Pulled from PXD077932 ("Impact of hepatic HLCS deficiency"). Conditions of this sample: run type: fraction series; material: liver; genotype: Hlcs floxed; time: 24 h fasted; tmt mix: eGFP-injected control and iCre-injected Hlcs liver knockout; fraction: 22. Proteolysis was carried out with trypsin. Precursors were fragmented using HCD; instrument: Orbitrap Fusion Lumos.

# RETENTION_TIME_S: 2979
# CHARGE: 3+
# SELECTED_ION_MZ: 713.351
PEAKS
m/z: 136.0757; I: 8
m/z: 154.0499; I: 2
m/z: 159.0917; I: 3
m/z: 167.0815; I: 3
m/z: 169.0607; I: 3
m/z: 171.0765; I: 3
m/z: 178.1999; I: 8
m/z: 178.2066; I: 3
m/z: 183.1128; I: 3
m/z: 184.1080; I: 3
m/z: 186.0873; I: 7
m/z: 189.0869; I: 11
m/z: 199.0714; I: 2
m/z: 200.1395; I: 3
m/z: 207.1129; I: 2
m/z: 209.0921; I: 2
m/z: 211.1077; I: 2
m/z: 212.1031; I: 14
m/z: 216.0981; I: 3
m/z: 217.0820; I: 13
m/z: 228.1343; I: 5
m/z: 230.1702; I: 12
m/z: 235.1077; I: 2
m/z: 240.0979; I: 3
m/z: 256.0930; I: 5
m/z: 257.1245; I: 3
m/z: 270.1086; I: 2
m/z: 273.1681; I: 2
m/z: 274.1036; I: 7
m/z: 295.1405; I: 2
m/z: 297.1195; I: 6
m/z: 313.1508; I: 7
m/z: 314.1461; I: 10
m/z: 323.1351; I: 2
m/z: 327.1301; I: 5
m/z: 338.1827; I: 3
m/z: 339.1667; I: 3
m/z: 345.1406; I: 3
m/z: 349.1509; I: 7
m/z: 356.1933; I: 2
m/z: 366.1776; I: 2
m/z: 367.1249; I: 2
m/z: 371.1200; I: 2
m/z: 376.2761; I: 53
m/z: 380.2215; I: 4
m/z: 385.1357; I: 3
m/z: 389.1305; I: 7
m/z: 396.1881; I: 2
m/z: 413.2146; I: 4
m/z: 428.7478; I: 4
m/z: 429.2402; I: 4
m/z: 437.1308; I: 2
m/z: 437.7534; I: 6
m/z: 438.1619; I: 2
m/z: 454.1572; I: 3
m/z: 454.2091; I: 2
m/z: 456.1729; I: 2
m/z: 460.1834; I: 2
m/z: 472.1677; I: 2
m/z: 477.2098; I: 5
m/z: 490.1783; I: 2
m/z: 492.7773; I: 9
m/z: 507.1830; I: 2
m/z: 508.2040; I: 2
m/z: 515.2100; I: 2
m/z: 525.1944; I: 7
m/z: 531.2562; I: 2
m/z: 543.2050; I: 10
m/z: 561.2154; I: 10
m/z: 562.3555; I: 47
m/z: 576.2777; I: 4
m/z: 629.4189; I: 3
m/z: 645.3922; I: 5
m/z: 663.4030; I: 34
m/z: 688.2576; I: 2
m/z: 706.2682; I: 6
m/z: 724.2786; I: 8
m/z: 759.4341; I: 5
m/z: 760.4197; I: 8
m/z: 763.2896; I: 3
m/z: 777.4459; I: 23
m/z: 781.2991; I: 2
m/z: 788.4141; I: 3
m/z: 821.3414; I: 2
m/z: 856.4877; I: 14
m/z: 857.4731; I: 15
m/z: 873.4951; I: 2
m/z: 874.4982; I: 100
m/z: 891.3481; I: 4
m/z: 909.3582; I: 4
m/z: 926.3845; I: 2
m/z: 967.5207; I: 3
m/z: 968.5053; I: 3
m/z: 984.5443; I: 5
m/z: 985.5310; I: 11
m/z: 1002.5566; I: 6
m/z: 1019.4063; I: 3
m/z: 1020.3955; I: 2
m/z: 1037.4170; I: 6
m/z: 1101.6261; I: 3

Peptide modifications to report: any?
Reportable modification: yes; a TMT 6/10/11-plex tag on K17.

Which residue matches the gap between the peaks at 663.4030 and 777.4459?
For a gap of 114.0429, the match is asparagine (N), with residue mass 114.0429.

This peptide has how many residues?
Residues: 17.

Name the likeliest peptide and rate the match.
SEGDTAYGQQVQPNTWK[+229.1629] 99%

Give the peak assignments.
376.2761 y1, 562.3555 y2, 663.4030 y3, 777.4459 y4, 874.4982 y5, 437.7534 y5^2+, 1002.5566 y6, 1101.6261 y7, 217.0820 b2, 274.1036 b3, 389.1305 b4, 490.1783 b5, 561.2154 b6, 724.2786 b7, 781.2991 b8, 909.3582 b9, 1037.4170 b10, 273.1681 y2-NH3^2+, 645.3922 y3-H2O, 759.4341 y4-H2O, 760.4197 y4-NH3, 380.2215 y4-H2O^2+, 856.4877 y5-H2O, 857.4731 y5-NH3, 428.7478 y5-H2O^2+, 429.2402 y5-NH3^2+, 984.5443 y6-H2O, 985.5310 y6-NH3, 492.7773 y6-H2O^2+, 199.0714 b2-H2O, 256.0930 b3-H2O, 371.1200 b4-H2O, 472.1677 b5-H2O, 543.2050 b6-H2O, 706.2682 b7-H2O, 763.2896 b8-H2O, 891.3481 b9-H2O, 1019.4063 b10-H2O, 1020.3955 b10-NH3, 189.0869 a2, 184.1080 PN-CO internal, 186.0873 GQ internal, 200.1395 QV-CO internal, 207.1129 AY-CO internal, 212.1031 PN internal, 216.0981 NT internal, 228.1343 QV internal, 235.1077 AY internal, 257.1245 QQ internal, 295.1405 PNT-H2O internal, 313.1508 PNT internal, 314.1461 GQQ internal, 345.1406 GDTA internal, 349.1509 YGQ internal, 356.1933 QQV internal, 413.2146 GQQV internal, 477.2098 YGQQ internal, 136.0757 immonium Y, 159.0917 immonium W, 230.1702 whole tag

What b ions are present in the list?
b2, b3, b4, b5, b6, b7, b8, b9 and b10.

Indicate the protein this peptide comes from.
Lipoma-preferred partner homolog (Lpp, Q8BFW7), residues 312 to 328.

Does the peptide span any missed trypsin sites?
There are none.

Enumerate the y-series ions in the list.
y1, y2, y3, y4, y5, y6 and y7.